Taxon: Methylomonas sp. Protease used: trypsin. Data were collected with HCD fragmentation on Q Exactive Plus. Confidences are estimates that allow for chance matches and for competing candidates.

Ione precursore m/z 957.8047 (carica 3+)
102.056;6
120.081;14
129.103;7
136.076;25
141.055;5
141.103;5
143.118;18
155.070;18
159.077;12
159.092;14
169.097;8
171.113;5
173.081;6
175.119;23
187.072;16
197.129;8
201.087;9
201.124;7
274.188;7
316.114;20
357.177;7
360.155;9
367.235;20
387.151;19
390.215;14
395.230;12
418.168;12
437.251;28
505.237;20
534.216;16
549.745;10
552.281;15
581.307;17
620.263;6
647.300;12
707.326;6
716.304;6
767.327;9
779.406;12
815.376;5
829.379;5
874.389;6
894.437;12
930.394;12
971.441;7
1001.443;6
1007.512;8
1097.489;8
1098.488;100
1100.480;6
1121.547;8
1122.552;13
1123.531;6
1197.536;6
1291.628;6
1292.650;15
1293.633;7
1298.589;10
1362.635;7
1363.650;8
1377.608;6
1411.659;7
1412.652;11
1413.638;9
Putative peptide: DAEAFLGEEVTEAVITVPAYFNDSQR (more likely than not)
Observed mass: 2870.392 Da
Assigned peaks:
102.056;6 = imm. E
120.081;14 = imm. F
129.103;7 = ?
136.076;25 = imm. Y
141.055;5 = ?
141.103;5 = ?
143.118;18 = ?
155.070;18 = ?
159.077;12 = a2
159.092;14 = ?
169.097;8 = ?
171.113;5 = ?
173.081;6 = ?
175.119;23 = y1
187.072;16 = b2
197.129;8 = ?
201.087;9 = ?
201.124;7 = ?
274.188;7 = ?
316.114;20 = b3
357.177;7 = ?
360.155;9 = ?
367.235;20 = ?
387.151;19 = b4
390.215;14 = y3
395.230;12 = ?
418.168;12 = ?
437.251;28 = ?
505.237;20 = y4
534.216;16 = b5
549.745;10 = ?
552.281;15 = ?
581.307;17 = ?
620.263;6 = ?
647.300;12 = b6
707.326;6 = ?
716.304;6 = ?
767.327;9 = ?
779.406;12 = ?
815.376;5 = ?
829.379;5 = ?
874.389;6 = ?
894.437;12 = ?
930.394;12 = ?
971.441;7 = ?
1001.443;6 = ?
1007.512;8 = ?
1097.489;8 = y9
1098.488;100 = ?
1100.480;6 = ?
1121.547;8 = ?
1122.552;13 = ?
1123.531;6 = ?
1197.536;6 = ?
1291.628;6 = ?
1292.650;15 = ?
1293.633;7 = ?
1298.589;10 = ?
1362.635;7 = ?
1363.650;8 = ?
1377.608;6 = ?
1411.659;7 = ?
1412.652;11 = ?
1413.638;9 = ?